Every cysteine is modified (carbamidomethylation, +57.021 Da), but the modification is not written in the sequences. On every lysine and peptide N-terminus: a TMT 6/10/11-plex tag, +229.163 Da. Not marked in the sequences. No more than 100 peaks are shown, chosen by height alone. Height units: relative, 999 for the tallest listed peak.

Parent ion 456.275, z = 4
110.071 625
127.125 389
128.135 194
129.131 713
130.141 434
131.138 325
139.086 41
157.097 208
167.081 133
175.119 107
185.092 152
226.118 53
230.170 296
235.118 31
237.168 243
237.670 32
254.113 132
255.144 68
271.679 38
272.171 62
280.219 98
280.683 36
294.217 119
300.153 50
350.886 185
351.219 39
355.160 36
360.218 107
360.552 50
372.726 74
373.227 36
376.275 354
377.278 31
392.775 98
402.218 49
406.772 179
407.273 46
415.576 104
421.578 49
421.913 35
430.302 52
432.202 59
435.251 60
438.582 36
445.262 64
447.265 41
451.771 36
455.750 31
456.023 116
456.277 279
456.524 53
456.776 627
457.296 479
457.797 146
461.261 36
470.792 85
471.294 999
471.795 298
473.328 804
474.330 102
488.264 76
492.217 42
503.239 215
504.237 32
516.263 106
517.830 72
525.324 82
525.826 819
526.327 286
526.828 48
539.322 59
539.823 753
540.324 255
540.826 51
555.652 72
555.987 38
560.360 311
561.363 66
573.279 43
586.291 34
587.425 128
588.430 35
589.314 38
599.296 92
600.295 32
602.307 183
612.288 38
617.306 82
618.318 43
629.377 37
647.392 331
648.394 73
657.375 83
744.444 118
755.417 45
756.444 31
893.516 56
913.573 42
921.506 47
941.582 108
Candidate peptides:
1) KPQEHPSSPK, 0.99
PTMs: only the fixed ones; Formula: C73[13C]12H139N18[15N]3O22; Intensity explained: 64%; Backbone bonds with an ion: 8 of 9; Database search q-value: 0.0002; Protein match: PDZ and LIM domain protein 7 (PDLIM7, A0A0E4AX31); Location: 103-112; Residues whose order the peaks leave open: P2-Q3
Fragment matches: 376.28 y1; 473.33 y2; 237.17 y2++; 560.36 y3; 280.68 y3++; 647.39 y4; 744.44 y5; 372.73 y5++; 587.43 b1; 294.22 b1++; 406.77 b3++; 941.58 b4; 471.29 b4++; 539.82 b5++; 360.22 b5+++; 421.58 b7+++; 271.68 y3-H2O++; 272.17 y3-NH3++; 629.38 y4-H2O; 451.77 prec-H2O++++; 456.28 prec++++; 157.10 internal PS-CO; 167.08 internal PS-H2O; 185.09 internal PS; 226.12 internal PQ; 235.12 internal HP; 355.16 internal PQE; 492.22 internal PQEH; 110.07 imm H; 230.17 cleaved tag; 127.13 reporter ion; 128.14 reporter ion; 129.13 reporter ion; 130.14 reporter ion; 131.14 reporter ion; 237.67 y2++ isotope; 360.55 b5+++ isotope; 373.23 y5++ isotope; 377.28 y1 isotope; 407.27 b3++ isotope; 421.91 b7+++ isotope; 456.52 prec++++ isotope; 471.80 b4++ isotope; 474.33 y2 isotope; 540.32 b5++ isotope; 540.83 b5++ 2nd isotope; 561.36 y3 isotope; 588.43 b1 isotope; 648.39 y4 isotope

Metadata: Sample organism: Gallus gallus. The sample: strain: specific-pathogen-free chicken; material: bursa of Fabricius; fraction: 5. The digestion used trypsin. Instrument used: Q Exactive Plus. Fragmentation used: HCD.